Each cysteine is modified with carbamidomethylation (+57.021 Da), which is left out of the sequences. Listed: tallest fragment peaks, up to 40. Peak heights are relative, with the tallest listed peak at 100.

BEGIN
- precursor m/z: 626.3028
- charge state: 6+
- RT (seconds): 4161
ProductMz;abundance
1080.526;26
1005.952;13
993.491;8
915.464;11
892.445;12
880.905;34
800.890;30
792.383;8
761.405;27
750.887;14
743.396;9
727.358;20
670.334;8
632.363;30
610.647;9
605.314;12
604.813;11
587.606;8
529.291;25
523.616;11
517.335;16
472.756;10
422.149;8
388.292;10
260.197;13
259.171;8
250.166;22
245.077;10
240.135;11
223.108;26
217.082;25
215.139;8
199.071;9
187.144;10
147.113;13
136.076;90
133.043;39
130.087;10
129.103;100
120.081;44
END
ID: DEKQKETIQSKNALESYCFNMKSTMEDEKLK [99%]
Mods: only the fixed ones
Chemical formula: C158H258N42O57S3
Calculated monoisotopic mass: 3751.7743 Da
Mass error: -0.3 ppm
Bond coverage: 18 of 30
Neutral mass: 3751.773 Da
Order not fixed by the main ion series: D1-E2, K3-A13, L14-E15
Peak identities: 120.081 = imm. F, 129.103 = y1-H2O, 130.087 = y1-NH3, 133.043 = imm. C(cam), 136.076 = imm. Y, 147.113 = y1, 187.144 = int TI-CO, 215.139 = int TI, 217.082 = a2, 245.077 = b2, 250.166 = y4-H2O²⁺, 259.171 = y4²⁺, 260.197 = y2, 388.292 = y3, 422.149 = int CFN, 517.335 = y4, 587.606 = y14³⁺, 604.813 = y10²⁺, 605.314 = y10²⁺+i, 610.647 = b16³⁺, 632.363 = y5, 670.334 = y11²⁺, 727.358 = y12²⁺, 743.396 = y6-H2O, 750.887 = b13²⁺, 761.405 = y6, 792.383 = y13-NH3²⁺, 800.890 = y13²⁺, 880.905 = y14²⁺, 892.445 = y7, 915.464 = b16²⁺, 993.491 = y8, 1005.952 = y16²⁺, 1080.526 = y9

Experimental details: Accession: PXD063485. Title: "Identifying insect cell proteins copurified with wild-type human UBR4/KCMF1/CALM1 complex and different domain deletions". Sample origin: Trichoplusia ni. Conditions of this sample: strain: High Five cells; material: purified recombinant human UBR4/KCMF1/CALM1 complex with copurified insect proteins; extract: HisTrap affinity and size-exclusion purification. The digest was prepared with Asp-N. Fragment spectra were generated by HCD and measured on Orbitrap Exploris 480.